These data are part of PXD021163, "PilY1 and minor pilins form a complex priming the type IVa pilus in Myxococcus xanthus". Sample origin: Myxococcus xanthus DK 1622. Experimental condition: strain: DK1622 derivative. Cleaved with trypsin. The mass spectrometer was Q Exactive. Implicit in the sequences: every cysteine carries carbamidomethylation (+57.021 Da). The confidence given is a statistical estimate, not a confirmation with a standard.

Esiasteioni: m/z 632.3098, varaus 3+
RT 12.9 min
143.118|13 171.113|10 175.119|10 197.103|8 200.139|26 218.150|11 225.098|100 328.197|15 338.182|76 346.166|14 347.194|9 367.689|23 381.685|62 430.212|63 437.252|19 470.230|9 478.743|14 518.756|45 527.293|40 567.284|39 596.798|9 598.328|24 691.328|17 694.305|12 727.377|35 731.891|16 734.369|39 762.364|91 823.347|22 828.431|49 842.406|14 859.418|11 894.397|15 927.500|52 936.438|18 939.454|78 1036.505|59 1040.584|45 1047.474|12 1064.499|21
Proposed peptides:
1. HARPDNAPPPDEAPAPSR	99%
PTMs: none | Elemental formula: C80H123N27O27 | Theoretical neutral mass: 1893.9082 Da | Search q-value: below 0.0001 | Observed mass: 1893.908 Da | Order not shown by the fragments: H1-N6, P14-S17
Peak assignments: 175.12 [y1]; 346.17 [b6++]; 347.19 [b3-H2O]; 381.69 [b7++]; 430.21 [b8++]; 470.23 [y9++]; 478.74 [b9++]; 518.76 [y10++]; 527.29 [y5]; 567.28 [y11++]; 598.33 [y6]; 691.33 [b6]; 727.38 [y7]; 734.37 [a7]; 762.36 [b7]; 842.41 [y8]; 859.42 [b8]; 939.45 [y9]; 1036.51 [y10]